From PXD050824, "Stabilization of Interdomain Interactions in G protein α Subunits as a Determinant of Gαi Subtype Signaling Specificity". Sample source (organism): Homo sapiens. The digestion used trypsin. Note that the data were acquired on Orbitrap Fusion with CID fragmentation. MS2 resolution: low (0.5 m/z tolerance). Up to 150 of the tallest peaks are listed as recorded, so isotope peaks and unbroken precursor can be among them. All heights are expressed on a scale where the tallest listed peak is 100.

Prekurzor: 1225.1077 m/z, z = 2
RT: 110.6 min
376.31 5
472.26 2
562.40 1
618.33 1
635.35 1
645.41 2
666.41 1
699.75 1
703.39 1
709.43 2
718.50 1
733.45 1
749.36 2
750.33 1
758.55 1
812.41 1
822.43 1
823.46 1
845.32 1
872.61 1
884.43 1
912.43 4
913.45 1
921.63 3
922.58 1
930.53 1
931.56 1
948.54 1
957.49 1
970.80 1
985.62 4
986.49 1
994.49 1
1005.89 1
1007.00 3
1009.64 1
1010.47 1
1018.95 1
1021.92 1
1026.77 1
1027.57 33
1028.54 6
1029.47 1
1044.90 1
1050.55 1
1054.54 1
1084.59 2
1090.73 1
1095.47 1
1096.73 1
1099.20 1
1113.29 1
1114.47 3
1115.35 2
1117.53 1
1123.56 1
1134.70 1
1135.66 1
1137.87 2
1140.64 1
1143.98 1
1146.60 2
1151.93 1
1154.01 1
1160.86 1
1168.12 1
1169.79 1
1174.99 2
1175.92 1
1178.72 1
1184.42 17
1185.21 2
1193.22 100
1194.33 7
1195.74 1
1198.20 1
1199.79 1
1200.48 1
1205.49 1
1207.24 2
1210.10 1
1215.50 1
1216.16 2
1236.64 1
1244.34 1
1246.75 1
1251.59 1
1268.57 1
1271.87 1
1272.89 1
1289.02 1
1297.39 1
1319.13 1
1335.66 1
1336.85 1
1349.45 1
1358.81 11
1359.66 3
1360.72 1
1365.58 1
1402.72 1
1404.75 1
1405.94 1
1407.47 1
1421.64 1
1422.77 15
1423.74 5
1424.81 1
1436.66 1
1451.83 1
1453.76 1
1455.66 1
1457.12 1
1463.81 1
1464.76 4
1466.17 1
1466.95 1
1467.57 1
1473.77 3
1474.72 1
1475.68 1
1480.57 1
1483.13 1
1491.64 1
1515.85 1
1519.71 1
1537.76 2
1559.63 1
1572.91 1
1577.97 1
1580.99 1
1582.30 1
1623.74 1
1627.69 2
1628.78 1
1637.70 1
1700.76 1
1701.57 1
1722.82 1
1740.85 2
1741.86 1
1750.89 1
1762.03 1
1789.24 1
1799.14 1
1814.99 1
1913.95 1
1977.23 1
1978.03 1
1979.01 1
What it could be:
  (+229.16)-LEYNYN(+0.98)SHNVYIM(+15.99)ADK(+229.16) | 98%
Mods: a TMT 6/10/11-plex tag on the N-terminus, deamidation on N6, oxidation on M13 and a TMT 6/10/11-plex tag on K16; Chemical formula: C104[13C]8H167N23[15N]2O34S; Error: -1.2 ppm; Matched intensity: 27%; Bond coverage: 7 of 15; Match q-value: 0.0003; Source protein: Green fluorescent protein (GFP, P42212); Protein positions: 141-156; Precursor neutral mass: 2448.201 Da
Peak assignments:
mz,ion
1027.57,b6
1422.77,y10
1028.54,b6 isotope
1423.74,y10 isotope
376.31,y1
912.43,b5
985.62,y6
1464.76,b10
1114.47,b7
749.36,b4
1537.76,y11
709.43,y4
1115.35,b7 isotope
913.45,b5 isotope
986.49,y6 isotope
750.33,b4 isotope